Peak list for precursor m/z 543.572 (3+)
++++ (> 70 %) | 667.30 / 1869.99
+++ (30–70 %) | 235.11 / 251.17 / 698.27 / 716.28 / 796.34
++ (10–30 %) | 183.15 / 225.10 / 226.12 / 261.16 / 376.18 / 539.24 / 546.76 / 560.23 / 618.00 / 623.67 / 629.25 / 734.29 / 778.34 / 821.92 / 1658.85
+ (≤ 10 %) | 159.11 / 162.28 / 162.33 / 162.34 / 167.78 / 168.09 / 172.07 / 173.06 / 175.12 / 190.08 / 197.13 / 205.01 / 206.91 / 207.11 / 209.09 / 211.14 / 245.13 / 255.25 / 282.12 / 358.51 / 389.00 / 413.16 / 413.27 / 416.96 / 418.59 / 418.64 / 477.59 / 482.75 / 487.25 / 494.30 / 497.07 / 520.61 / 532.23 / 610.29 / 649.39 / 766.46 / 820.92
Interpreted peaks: 225.10 (b2) | 261.16 (y2) | 282.12 (b3) | 376.18 (y3) | 413.16 (b4) | 532.23 (a5) | 539.24 (y4) | 560.23 (b5) | 610.29 (y5) | 629.25 (b6-H2O) | 667.30 (y6) | 716.28 (b7-H2O) | 734.29 (b7) | 778.34 (y7-H2O) | 796.34 (y7)
Top candidate: SHGMFSSVEGAYDNK, almost certain
Mods: none
Elemental formula: C69H101N19O25S
Intensity explained: 37%
Bonds covered: 11 of 14
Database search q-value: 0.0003
Protein match: Dihydropyrimidinase-related protein 1 (crmp1, A0A6P6JJL6)
Neutral mass: 1627.694 Da

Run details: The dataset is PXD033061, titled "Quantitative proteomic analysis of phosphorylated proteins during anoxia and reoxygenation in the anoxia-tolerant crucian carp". The biological material was derived from Carassius carassius. Conditions of this sample: material: brain; extract: phosphopeptides (TiO2 enrichment). Protease used: trypsin. Acquisition was done on Q Exactive.